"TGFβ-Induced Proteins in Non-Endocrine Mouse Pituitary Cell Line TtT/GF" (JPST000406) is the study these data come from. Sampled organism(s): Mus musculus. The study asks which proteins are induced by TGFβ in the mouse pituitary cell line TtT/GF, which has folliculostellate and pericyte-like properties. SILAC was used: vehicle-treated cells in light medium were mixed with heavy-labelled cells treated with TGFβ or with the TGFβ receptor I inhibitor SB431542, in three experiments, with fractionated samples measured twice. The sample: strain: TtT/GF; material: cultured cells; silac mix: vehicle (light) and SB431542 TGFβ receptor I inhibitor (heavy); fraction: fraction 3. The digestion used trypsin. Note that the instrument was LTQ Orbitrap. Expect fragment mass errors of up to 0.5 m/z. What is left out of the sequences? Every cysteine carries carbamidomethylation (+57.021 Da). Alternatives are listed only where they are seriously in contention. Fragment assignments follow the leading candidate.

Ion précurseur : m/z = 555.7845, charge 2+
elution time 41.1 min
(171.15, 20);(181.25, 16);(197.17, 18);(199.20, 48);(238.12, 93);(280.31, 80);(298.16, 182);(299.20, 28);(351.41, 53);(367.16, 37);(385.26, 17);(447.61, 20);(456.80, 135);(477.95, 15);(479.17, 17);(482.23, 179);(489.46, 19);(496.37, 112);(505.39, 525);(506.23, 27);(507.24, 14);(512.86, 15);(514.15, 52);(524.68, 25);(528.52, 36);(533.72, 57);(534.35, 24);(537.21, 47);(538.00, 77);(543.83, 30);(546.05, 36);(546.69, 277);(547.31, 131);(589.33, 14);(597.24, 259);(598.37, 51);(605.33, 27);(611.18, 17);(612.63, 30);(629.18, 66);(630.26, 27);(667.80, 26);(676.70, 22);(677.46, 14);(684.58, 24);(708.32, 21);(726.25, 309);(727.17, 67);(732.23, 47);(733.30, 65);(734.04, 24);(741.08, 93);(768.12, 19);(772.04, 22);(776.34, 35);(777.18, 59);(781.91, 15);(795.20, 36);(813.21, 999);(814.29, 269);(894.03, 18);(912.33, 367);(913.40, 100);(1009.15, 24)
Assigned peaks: 238.12 y_2 +GR[Label:13C(6)], 482.23 y_4 +ML, 597.24 y_5 +D, 726.25 y_6 +E, 813.21 y_7 +S, 912.33 y_8 +V, 456.80 y_8^2, 505.39 y_9^2 +P, 298.16 b_3 +TPV, 514.15 b_5 +SE, 629.18 b_6 +D, 708.32 y_6-H2O, 496.37 y_9-H2O^2, 367.16 b_4-H2O, 611.18 b_6-H2O, 732.23 a_7, 546.69 p-H2O^2, 598.37 y_5 iso1, 630.26 b_6 iso1, 727.17 y_6 iso1, 814.29 y_7 iso1, 913.40 y_8 iso1
Best hit: TPVSEDMLGR[Label:13C(6)] (prob. 99%)
PTMs: a heavy SILAC label on R10 | Theoretical neutral mass: 1109.5482 Da | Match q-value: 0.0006 | Neutral mass: 1109.554 Da